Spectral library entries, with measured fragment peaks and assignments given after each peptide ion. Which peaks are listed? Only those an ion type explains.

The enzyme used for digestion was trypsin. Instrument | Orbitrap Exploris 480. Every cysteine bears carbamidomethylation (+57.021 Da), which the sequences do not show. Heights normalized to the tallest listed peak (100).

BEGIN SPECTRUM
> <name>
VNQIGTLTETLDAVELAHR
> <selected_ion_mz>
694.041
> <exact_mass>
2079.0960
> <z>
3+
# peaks
[175.119,100] = y1
[186.124,21] = a2
[214.119,45] = b2
[342.176,77] = b3
[496.298,22] = y4
[625.335,46] = y5
[795.447,56] = y7
[892.465,20] = y8-H2O
[910.474,72] = y8
[1023.559,45] = y9
[1124.601,41] = y10
[1253.648,37] = y11
END SPECTRUM
Confidence: near certain

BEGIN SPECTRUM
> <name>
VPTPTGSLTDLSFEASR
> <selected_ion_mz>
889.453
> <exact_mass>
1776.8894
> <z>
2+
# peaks
[120.080,56] = F immonium
[169.133,44] = a2
[175.119,79] = y1
[197.127,68] = b2
[298.176,28] = b3
[740.865,100] = y14²⁺
[809.416,29] = y7
[924.438,32] = y8
[1025.480,65] = y9
[1138.560,35] = y10
[1282.633,36] = y12
[1480.714,98] = y14
END SPECTRUM
Confidence: near certain